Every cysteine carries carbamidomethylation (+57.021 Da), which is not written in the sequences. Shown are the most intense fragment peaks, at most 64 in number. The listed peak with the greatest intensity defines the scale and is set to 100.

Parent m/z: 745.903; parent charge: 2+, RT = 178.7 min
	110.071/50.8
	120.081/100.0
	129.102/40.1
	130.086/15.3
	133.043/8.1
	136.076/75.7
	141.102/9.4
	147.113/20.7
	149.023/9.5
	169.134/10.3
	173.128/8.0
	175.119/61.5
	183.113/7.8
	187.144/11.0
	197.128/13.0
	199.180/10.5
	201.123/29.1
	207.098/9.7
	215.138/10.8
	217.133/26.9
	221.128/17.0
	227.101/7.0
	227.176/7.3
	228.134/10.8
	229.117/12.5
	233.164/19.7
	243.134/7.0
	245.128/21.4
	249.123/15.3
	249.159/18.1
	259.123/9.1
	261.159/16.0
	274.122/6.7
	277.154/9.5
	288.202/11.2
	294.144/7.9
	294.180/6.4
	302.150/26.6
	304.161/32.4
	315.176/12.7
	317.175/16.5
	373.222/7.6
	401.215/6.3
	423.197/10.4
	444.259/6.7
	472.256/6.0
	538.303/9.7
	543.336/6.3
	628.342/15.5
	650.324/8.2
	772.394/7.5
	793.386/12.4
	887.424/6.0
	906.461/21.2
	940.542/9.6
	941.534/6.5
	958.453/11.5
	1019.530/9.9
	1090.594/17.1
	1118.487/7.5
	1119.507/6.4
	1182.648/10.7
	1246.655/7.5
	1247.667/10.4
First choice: PFGVALLFAGVDER
Estimated probability: 0.99
Mods: none; Molecular formula: C70H107N17O19; Theoretical neutral mass: 1489.7929 Da; Bonds covered: 8 of 13; Species: Schistosoma mansoni; Neutral mass: 1489.791 Da; Order taken from the database: P1-F2, F8-D12
Annotation: 120.081 F immonium; 175.119 y1; 217.133 a2; 228.134 internal-GVA; 245.128 b2; 302.150 b3; 304.161 y2; 373.222 a4; 401.215 b4; 444.259 a5; 472.256 b5; 793.386 y7; 906.461 y8; 1090.594 y10; 1246.655 y12; 1247.667 y12 iso1

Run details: organism=Schistosoma mansoni. The proteins had been digested by trypsin.